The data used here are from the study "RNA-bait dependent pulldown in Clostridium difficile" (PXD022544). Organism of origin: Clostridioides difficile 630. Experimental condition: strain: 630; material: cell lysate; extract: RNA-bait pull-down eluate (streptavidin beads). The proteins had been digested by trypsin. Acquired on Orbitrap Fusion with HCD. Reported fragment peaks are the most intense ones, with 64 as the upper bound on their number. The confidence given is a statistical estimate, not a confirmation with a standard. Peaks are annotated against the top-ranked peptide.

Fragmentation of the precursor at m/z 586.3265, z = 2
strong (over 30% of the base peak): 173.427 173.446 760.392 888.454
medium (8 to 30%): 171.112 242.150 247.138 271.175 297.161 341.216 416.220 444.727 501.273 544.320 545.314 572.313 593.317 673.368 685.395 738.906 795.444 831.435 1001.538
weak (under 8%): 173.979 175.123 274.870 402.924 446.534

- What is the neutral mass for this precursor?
  Taking the proton mass 1.00728 off the m/z and then multiplying by 2 gives 1170.638 Da.

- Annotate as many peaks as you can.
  [(888.45, "y9"), (760.39, "y7"), (544.32, "y5"), (171.11, "b2"), (1001.54, "y10"), (673.37, "y6"), (242.15, "int(IGA)"), (444.73, "y9^2+"), (831.44, "y8"), (341.22, "b4"), (501.27, "y10^2+"), (416.22, "y8^2+")]

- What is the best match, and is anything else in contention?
  1. GIIGASEGSKPR - high, 99%

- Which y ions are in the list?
  y5, y6, y7, y8, y9 and y10.

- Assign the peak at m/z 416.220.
  m/z 416.220 is due to y8^2+, that is, the last 8 residues (ASEGSKPR), charge 2+.

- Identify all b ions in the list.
  b2 and b4.